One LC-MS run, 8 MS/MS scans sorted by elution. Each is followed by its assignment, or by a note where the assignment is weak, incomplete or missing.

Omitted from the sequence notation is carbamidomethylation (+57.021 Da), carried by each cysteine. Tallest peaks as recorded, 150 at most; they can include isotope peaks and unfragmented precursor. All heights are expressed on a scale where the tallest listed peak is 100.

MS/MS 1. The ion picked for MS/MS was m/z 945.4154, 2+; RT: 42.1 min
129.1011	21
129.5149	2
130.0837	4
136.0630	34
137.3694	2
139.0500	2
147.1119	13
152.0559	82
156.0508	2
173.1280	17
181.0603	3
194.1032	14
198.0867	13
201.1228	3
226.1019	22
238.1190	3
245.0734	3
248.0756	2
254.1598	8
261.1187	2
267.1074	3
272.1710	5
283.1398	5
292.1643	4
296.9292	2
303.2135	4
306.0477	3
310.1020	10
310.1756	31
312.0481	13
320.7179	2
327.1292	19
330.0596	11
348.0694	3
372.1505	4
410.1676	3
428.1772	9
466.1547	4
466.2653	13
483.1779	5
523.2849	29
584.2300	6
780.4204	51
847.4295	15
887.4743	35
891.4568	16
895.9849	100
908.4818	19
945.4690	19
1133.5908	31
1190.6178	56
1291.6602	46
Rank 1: SSS(ph)QETGPQQGSLGGVYK
P(correct): 0.40
Alternative assignments: S(ph)SSQETGPQQGSLGGVYK, probability 0.30; SS(ph)SQETGPQQGSLGGVYK, probability 0.25
Species: Mus musculus
What each peak is, assuming the first:
y1-H2O 129.1011
y1-NH3 130.0837
y1 147.1119
internal-GPQ 283.1398
y2-H2O 292.1643
y2 310.1756
b4-H3PO4 372.1505
y4 466.2653
y5 523.2849
y8 780.4204
y9-NH3 891.4568
y9 908.4818
y11 1133.5908
y12 1190.6178
y13 1291.6602

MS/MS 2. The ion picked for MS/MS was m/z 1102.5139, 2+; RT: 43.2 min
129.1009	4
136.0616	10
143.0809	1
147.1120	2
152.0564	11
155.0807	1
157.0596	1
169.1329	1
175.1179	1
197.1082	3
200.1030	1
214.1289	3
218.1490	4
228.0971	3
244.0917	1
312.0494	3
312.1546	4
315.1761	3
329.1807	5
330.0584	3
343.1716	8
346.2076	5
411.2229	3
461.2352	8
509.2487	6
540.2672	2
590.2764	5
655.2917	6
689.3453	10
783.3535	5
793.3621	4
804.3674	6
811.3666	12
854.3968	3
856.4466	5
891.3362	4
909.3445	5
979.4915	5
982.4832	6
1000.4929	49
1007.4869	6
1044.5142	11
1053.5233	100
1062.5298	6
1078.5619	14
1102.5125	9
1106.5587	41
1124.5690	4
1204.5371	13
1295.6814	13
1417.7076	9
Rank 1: GREPS(ph)SSQPVVPVDVEDQAK
P(correct): 0.60
Alternative assignments: GREPSS(ph)SQPVVPVDVEDQAK, probability 0.25; GREPSSS(ph)QPVVPVDVEDQAK, probability 0.10
Species: Mus musculus
What each peak is, assuming the first:
y1-H2O 129.1009
y1 147.1120
internal-QA 200.1030
b2 214.1289
y2 218.1490
internal-DQ 244.0917
internal-PVD 312.1546
a3 315.1761
y3-NH3 329.1807
b3 343.1716
y3 346.2076
internal-VPVD 411.2229
y4 461.2352
b5-H3PO4 509.2487
internal-PVDVE 540.2672
y5 590.2764
internal-PVDVED 655.2917
y6 689.3453
y7 804.3674
b8-H3PO4 811.3666
b8-H2O 891.3362
b8 909.3445
y9-H2O 982.4832
y9 1000.4929
b10-H3PO4 1007.4869
p-H3PO4²⁺ 1053.5233
p²⁺ 1102.5125
b11-H3PO4 1106.5587
b11 1204.5371
y12 1295.6814
b14-H3PO4 1417.7076

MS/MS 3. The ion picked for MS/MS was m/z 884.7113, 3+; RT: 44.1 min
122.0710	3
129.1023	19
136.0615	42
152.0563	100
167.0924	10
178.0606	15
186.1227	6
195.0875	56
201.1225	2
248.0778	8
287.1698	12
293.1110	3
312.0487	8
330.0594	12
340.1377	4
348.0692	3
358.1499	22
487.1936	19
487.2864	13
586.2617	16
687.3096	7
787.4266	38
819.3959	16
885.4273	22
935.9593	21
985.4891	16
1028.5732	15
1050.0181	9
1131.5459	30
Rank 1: GHYEVTGS(ph)DDEAGKLQGSGVSLAS(ph)K
P(correct): 0.65
Alternative assignments: GHYEVTGS(ph)DDEAGKLQGSGVS(ph)LASK, probability 0.15
Species: Mus musculus
What each peak is, assuming the first:
y1-H2O 129.1023
a2 167.0924
internal-GK 186.1227
b2 195.0875
internal-VT 201.1225
y3-H3PO4 287.1698
internal-YE 293.1110
b3-H2O 340.1377
b3 358.1499
b4 487.1936
y5-H3PO4 487.2864
b5 586.2617
b6 687.3096
y9-H3PO4 787.4266
y11-H3PO4 1028.5732

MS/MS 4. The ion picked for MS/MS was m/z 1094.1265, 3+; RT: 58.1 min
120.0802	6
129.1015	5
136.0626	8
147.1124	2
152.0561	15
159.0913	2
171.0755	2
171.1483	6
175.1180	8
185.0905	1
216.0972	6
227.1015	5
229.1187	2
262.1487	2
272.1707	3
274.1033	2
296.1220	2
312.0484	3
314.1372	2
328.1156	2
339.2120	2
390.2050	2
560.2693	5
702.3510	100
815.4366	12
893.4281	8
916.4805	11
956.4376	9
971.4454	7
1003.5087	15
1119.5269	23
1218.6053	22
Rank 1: T(ph)PDDFLNSVDEM(ox)DTGDTISQSTLPSQQSR
P(correct): 0.35
Alternative assignments: TPDDFLNS(ph)VDEM(ox)DTGDTISQSTLPSQQSR, probability 0.35; TPDDFLNSVDEM(ox)DT(ph)GDTISQSTLPSQQSR, probability 0.10; TPDDFLNSVDEM(ox)DTGDT(ph)ISQSTLPSQQSR, probability 0.10
Species: Mus musculus
What each peak is, assuming the first:
Imm-F 120.0802
y1 175.1180
internal-PS 185.0905
internal-SQ 216.0972
y2 262.1487
internal-DTG 274.1033
b3-H3PO4 296.1220
y3 390.2050
y6 702.3510
y7 815.4366
y8 916.4805
b9-H3PO4 971.4454
y9 1003.5087
y11 1218.6053

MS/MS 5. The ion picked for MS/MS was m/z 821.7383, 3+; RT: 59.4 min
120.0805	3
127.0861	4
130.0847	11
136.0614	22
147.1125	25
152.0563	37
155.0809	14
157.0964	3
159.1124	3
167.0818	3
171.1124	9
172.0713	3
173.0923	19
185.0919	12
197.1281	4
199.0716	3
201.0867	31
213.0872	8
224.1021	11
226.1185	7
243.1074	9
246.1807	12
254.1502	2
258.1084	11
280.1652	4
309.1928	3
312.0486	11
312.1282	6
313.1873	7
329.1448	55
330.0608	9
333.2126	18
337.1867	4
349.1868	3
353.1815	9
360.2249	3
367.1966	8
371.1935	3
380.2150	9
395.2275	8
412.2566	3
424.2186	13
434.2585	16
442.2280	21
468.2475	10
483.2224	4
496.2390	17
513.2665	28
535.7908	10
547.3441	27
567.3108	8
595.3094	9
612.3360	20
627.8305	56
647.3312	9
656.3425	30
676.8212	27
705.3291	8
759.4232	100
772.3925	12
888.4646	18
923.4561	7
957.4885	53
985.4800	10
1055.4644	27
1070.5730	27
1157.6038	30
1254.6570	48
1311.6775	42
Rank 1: AEQLAVNGASLGPSIS(ph)EPDLTSVK
P(correct): 0.99
Species: Mus musculus
What each peak is:
internal-GP-CO 127.0861
y1-NH3 130.0847
y1 147.1125
internal-GP 155.0809
internal-PS-CO 157.0964
internal-PS-H2O 167.0818
internal-AV 171.1124
internal-NG 172.0713
a2 173.0923
internal-PS 185.0919
b2 201.0867
internal-PD 213.0872
internal-NGA 243.1074
y2 246.1807
internal-EQ 258.1084
internal-QLA 313.1873
b3 329.1448
y3 333.2126
internal-EQL-H2O 353.1815
internal-EQL 371.1935
y7²⁺ 380.2150
internal-QLAV 412.2566
b4-H2O 424.2186
y4 434.2585
b4 442.2280
b5-NH3 496.2390
b5 513.2665
y10-H3PO4²⁺ 535.7908
y5 547.3441
b6-NH3 595.3094
b6 612.3360
y12-H3PO4²⁺ 627.8305
y13-H3PO4²⁺ 656.3425
y12²⁺ 676.8212
y13²⁺ 705.3291
y7 759.4232
y8 888.4646
b10-H2O 923.4561
y9-H3PO4 957.4885
y9 1055.4644
y10-H3PO4 1070.5730
y11-H3PO4 1157.6038
y12-H3PO4 1254.6570
y13-H3PO4 1311.6775

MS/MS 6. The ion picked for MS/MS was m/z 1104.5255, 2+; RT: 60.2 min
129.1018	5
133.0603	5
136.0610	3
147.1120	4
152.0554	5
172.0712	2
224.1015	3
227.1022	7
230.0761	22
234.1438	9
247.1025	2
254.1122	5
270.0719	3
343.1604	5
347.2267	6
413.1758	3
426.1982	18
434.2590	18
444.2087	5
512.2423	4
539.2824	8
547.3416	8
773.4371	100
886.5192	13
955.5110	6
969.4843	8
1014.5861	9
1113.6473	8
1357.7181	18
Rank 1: ATS(ph)PSNNVDEVQIPEISLSK
P(correct): 0.75
Alternative assignments: ATSPS(ph)NNVDEVQIPEISLSK, probability 0.20
Species: Mus musculus
What each peak is, assuming the first:
y1-H2O 129.1018
y1 147.1120
internal-PE 227.1022
y2 234.1438
y3 347.2267
internal-PSNN 413.1758
b5-H3PO4 426.1982
y4 434.2590
internal-PSNNV 512.2423
y5 547.3416
y7 773.4371
y8 886.5192
y18-H3PO4²⁺ 969.4843
y9 1014.5861
y10 1113.6473
y12 1357.7181

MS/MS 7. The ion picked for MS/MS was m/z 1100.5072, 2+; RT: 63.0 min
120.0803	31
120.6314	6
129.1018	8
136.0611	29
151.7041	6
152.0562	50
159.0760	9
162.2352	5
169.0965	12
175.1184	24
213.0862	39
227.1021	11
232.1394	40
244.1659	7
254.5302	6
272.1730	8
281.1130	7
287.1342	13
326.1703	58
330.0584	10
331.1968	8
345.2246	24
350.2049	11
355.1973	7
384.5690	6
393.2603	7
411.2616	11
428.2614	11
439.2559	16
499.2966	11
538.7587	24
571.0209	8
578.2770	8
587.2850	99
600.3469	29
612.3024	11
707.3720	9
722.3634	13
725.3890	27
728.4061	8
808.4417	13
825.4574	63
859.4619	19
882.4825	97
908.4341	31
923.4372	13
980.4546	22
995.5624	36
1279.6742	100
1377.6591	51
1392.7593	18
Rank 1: TGQPDLLGS(ph)GTLGPGATAT(ph)LGR
P(correct): 0.80
Alternative assignments: TGQPDLLGSGT(ph)LGPGATAT(ph)LGR, probability 0.10; TGQPDLLGS(ph)GTLGPGAT(ph)ATLGR, probability 0.10
Species: Mus musculus
What each peak is, assuming the first:
b2 159.0760
y1 175.1184
internal-PD 213.0862
y2 232.1394
b3 287.1342
internal-PDL 326.1703
y3 345.2246
y4-H3PO4 428.2614
internal-PDLL 439.2559
y5-H3PO4 499.2966
y11-NH3²⁺ 538.7587
y6-H3PO4 600.3469
b6 612.3024
b7-H2O 707.3720
b7 725.3890
y8-H3PO4 728.4061
y9-H3PO4 825.4574
y10-H3PO4 882.4825
b10-H3PO4 908.4341
y9 923.4372
y10 980.4546
y11-H3PO4 995.5624
y15-H3PO4 1377.6591

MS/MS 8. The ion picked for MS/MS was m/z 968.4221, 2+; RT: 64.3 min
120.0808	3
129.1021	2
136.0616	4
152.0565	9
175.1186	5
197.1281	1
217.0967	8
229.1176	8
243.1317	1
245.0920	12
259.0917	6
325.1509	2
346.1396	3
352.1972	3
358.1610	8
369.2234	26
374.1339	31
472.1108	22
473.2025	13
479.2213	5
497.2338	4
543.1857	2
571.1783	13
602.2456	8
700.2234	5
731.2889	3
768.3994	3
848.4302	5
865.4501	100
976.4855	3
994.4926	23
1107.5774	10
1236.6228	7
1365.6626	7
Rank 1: QSSS(ph)ETELRWPDHQR
P(correct): 0.30
Alternative assignments: QSS(ph)SETELRWPDHQR, probability 0.25; QS(ph)SSETELRWPDHQR, probability 0.20; QSSSET(ph)ELRWPDHQR, probability 0.15
Species: Mus musculus
What each peak is, assuming the first:
y1 175.1186
b6-H3PO4 602.2456
b6 700.2234
b7-H3PO4 731.2889
y7-H2O 976.4855
y7 994.4926
y8 1107.5774
y9 1236.6228

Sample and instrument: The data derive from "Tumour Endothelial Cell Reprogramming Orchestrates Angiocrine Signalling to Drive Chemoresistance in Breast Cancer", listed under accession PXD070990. The material is from Mus musculus. The protease here was trypsin. Acquisition instrument: Q Exactive.